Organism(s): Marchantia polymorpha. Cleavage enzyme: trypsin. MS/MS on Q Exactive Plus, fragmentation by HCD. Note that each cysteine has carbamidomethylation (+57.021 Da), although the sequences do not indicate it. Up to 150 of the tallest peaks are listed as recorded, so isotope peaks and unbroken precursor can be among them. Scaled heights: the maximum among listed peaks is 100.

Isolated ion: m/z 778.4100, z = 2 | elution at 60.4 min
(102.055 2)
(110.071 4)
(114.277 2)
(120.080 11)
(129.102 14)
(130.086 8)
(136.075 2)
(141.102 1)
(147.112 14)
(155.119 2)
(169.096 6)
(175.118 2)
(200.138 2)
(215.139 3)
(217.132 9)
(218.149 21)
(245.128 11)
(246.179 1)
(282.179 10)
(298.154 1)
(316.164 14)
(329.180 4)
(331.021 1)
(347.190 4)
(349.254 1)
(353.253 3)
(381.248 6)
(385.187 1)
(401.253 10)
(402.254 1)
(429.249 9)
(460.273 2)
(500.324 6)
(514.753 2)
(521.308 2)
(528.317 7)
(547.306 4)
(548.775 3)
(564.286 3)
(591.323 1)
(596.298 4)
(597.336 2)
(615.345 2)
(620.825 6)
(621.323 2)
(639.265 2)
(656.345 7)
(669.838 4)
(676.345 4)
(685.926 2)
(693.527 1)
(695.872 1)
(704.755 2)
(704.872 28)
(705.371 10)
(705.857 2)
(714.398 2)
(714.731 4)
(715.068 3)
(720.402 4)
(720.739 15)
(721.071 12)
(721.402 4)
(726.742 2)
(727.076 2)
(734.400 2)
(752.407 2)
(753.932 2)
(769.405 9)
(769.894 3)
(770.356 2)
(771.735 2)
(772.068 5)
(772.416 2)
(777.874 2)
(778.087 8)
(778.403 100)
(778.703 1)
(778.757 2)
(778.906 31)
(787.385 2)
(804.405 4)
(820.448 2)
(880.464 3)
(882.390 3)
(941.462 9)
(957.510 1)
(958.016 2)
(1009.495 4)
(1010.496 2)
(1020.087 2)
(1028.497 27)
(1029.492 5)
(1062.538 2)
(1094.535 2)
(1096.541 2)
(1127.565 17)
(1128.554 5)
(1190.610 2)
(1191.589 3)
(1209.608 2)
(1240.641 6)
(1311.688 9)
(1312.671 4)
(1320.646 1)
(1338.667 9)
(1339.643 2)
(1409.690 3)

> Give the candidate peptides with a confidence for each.
1. FPALVSHQESLEAK (confident)

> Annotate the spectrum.
102.055 immonium E, 110.071 immonium H, 120.080 immonium F, 129.102 y1-18, 130.086 y1-17, 141.102 internal PA-28, 147.112 y1, 169.096 internal PA, 200.138 y2-18, 217.132 a2, 218.149 y2, 245.128 b2, 282.179 internal PAL, 298.154 b3-18, 316.164 b3, 329.180 y3-18, 347.190 y3, 381.248 internal PALV, 401.253 a4, 402.254 a4 M+1, 429.249 b4, 460.273 y4, 500.324 a5, 514.753 y9^2, 528.317 b5, 547.306 y5, 548.775 b10^2, 564.286 y10^2, 597.336 b6-18, 615.345 b6, 620.825 y11^2, 621.323 y11^2 M+1, 656.345 y12^2, 669.838 b12^2, 676.345 y6, 695.872 y13-18^2, 704.872 y13^2, 705.371 y13^2 M+1, 734.400 b7-18, 752.407 b7, 769.405 prec-18^2, 769.894 prec-17^2, 778.403 prec^2, 778.906 prec^2 M+1, 787.385 y7-17, 804.405 y7, 880.464 b8, 941.462 y8, 1009.495 b9, 1010.496 b9 M+1, 1028.497 y9, 1029.492 y9 M+1, 1096.541 b10, 1127.565 y10, 1209.608 b11, 1240.641 y11, 1311.688 y12, 1320.646 b12-18, 1338.667 b12, 1409.690 b13

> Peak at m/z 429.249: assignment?
You are looking at b4 at m/z 429.249, which corresponds to the first 4 residues (FPAL), charge 1+.

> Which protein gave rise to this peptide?
Ribosomal protein (AXG93_1440s1070, A0A176W390), residues 242 to 255; it is shared, with other genes numbering 2.

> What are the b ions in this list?
b2, b3, b4, b5, b6, b7, b8, b9, b10, b11, b12 and b13.